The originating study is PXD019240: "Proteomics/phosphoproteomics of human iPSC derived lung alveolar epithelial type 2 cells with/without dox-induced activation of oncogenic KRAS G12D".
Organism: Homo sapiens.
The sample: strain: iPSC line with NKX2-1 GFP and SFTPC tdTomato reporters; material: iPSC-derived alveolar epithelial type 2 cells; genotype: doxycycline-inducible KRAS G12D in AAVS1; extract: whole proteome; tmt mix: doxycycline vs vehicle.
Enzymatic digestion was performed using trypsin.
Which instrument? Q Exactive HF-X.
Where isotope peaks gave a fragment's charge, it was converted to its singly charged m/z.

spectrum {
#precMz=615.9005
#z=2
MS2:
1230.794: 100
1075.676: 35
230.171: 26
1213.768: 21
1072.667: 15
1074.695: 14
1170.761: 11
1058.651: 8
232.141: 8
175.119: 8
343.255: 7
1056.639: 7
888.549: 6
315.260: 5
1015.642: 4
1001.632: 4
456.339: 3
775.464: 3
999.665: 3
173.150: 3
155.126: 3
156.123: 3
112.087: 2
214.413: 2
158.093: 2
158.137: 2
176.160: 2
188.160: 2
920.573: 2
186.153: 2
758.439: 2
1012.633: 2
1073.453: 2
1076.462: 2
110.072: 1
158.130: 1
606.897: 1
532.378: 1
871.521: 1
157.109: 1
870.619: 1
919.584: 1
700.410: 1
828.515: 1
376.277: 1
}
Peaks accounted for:
112.09 Imm-R-17
157.11 y1-18
158.09 y1-17
175.12 y1
230.17 whole tag
232.14 y2
315.26 a1
343.26 b1
456.34 b2
606.90 p-18^2
758.44 y5-17
775.46 y5
870.62 b4
871.52 y6-17
888.55 y6
999.67 b5
1230.79 p
Likeliest peptide: [TMT6plex]-LIGK[TMT6plex]EGR
Conf.: confident, 99%
Modifications: a TMT 6/10/11-plex tag on the N-terminus and a TMT 6/10/11-plex tag on K4
Calculated mass: 1229.7862 Da
Precursor error: +0.2 ppm
Share of listed intensity explained: 54%
Bonds covered: 5 of 6
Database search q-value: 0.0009
Neutral mass: 1229.786 Da